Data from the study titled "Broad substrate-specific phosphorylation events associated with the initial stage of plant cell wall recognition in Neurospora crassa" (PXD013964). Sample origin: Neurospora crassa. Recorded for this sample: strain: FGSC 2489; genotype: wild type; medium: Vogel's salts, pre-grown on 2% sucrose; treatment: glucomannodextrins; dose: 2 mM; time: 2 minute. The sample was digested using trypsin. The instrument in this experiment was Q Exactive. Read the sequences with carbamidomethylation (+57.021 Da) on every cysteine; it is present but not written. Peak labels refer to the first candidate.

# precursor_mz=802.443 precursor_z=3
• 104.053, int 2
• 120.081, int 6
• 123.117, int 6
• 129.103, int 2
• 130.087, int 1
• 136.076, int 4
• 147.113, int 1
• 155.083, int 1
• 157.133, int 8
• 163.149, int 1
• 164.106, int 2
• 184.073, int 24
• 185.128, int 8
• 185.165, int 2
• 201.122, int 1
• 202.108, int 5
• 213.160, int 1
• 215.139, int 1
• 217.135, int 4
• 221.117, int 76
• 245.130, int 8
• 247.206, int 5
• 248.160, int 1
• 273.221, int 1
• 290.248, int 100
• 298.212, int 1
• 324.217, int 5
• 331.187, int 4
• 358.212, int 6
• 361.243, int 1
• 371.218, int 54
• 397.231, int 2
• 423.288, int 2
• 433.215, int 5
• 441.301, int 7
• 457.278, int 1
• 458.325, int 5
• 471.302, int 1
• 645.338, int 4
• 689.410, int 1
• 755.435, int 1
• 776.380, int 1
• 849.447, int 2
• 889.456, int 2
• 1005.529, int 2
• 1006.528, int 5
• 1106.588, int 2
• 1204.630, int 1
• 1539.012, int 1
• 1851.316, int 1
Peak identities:
mz,ion
147.11,y1
248.16,y2
361.24,y3
689.41,y6
849.45,y7
1005.53,y9
1106.59,y10
185.13,b2
298.21,b3
129.10,y1-H2O
130.09,y1-NH3
157.13,a2
104.05,imm(M)
120.08,imm(F)
Top hit: AIIPFLVGMMLLTGVCNTLLTK 0.90
Calculated monoisotopic mass: 2404.3296 Da | Cleavages seen: 9 of 21 | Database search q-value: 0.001 | Protein match: Integral membrane protein (NCU00025, Q7RY80)